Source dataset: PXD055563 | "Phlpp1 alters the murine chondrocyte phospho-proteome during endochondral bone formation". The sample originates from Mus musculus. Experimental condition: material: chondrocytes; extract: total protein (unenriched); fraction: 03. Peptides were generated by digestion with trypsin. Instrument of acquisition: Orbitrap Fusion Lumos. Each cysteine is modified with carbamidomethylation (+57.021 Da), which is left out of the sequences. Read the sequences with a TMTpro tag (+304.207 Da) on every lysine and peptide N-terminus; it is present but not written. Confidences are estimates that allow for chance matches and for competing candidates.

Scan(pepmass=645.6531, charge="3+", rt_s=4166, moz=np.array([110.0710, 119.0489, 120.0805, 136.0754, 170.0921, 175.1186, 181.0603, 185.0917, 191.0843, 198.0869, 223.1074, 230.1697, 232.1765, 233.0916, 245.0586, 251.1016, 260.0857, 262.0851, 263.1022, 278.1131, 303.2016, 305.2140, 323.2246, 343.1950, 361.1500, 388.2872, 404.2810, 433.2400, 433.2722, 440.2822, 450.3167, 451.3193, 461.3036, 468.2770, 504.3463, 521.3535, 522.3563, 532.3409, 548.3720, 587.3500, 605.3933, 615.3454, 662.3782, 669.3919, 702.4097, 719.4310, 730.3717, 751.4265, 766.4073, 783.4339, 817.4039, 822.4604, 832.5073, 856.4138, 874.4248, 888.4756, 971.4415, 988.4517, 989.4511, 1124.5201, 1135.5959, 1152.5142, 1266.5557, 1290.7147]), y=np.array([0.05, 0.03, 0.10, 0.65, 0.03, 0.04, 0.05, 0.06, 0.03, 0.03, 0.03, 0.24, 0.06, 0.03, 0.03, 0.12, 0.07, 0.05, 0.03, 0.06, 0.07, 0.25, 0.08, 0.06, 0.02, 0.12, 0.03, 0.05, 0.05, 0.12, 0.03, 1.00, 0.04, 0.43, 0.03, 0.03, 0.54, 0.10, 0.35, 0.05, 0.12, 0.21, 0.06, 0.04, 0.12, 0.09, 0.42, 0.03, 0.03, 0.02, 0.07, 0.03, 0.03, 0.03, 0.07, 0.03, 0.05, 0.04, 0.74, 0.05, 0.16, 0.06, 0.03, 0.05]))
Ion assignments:
y1	451.3193
y2	522.3563
y3	669.3919
y4	783.4339
b1	468.2770
b2	615.3454
b3	730.3717
b4	817.4039
b5	874.4248
b6	989.4511
b7	1152.5142
b8	1266.5557
y2-H2O	504.3463
y3-CH4SO	605.3933
y4-CH4SO	719.4310
y4-NH3	766.4073
b5-H2O	856.4138
b6-H2O	971.4415
a1	440.2822
a2	587.3500
a7	1124.5201
internal DSG	260.0857
internal NM[Oxidation]	262.0851
internal FD	263.1022
internal YN	278.1131
immonium F	120.0805
immonium Y	136.0754
cleaved tag	305.2140
Candidate: YFDSGDYNM[Oxidation]AK
Reliability: near certain
Modified residues: oxidation on M9 | Calculated monoisotopic mass: 1933.9377 Da | Error: -0.1 ppm | Intensity explained: 69% | Bond coverage: 10 of 10